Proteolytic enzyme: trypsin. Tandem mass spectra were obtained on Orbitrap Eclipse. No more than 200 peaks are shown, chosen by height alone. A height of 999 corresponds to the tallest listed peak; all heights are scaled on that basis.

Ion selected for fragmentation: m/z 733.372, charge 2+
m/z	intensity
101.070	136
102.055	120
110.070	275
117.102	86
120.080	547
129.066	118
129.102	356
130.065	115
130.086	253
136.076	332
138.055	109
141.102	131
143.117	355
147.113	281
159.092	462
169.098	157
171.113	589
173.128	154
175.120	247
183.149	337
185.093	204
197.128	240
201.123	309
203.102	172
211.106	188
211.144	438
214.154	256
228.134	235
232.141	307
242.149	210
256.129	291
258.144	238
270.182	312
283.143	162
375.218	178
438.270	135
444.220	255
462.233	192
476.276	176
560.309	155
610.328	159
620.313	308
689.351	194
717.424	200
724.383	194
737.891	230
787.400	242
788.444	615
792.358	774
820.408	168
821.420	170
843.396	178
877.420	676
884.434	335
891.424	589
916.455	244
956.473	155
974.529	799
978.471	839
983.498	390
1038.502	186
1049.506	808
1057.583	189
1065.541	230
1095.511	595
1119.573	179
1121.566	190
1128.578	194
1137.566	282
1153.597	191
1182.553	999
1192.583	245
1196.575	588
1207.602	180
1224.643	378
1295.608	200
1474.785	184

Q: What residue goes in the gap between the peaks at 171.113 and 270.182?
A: The difference is 99.069, which corresponds to valine (V), residue mass 99.068.

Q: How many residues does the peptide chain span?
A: Number of residues: 14.

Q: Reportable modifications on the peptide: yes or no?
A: No reportable modification.

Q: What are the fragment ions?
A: 175.12: y1 | 232.14: y2 | 560.31: y5 | 689.35: y6 | 820.41: y7 | 877.42: y8 | 978.47: y9 | 1049.51: y10 | 1196.58: y11 | 171.11: b2 | 270.18: b3 | 143.12: a2 | 101.07: immonium Q | 102.06: immonium E | 120.08: immonium F

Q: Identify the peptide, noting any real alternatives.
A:
- GLVFATGMETQVGR (prob. 0.90)